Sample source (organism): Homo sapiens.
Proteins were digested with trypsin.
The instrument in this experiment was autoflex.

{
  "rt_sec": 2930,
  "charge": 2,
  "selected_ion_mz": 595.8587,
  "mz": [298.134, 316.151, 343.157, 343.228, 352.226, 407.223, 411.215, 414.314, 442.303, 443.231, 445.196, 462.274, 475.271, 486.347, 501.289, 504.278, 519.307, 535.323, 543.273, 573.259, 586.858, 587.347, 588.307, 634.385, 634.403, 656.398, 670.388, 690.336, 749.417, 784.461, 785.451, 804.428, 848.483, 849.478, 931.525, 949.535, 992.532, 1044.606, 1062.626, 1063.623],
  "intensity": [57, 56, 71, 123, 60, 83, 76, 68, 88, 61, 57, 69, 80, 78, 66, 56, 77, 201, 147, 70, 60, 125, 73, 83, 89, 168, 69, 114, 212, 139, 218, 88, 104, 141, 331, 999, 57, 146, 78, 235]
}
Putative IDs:
1) KLTVDVQFLK, near certain
Modifications: none; Elemental formula: C56H95N13O15; Theoretical neutral mass: 1189.7071 Da; Mass error: -3.5 ppm; Share of listed intensity explained: 55%; Backbone bonds with an ion: 9 of 9; Precursor neutral mass: 1189.703 Da; Stretches of unproven order: none
Annotation:
| m/z | ion |
|---|---|
| 949.535 | y8 |
| 931.525 | b8 |
| 749.417 | y6 |
| 535.323 | y4 |
| 656.398 | b6 |
| 1044.606 | b9 |
| 784.461 | b7 |
| 587.347 | p-NH3++ |
| 848.483 | y7 |
| 442.303 | b4 |
| 634.385 | y5 |
| 475.271 | y8++ |
| 1062.626 | y9 |
| 586.858 | p-H2O++ |
| 316.151 | internal-TVD |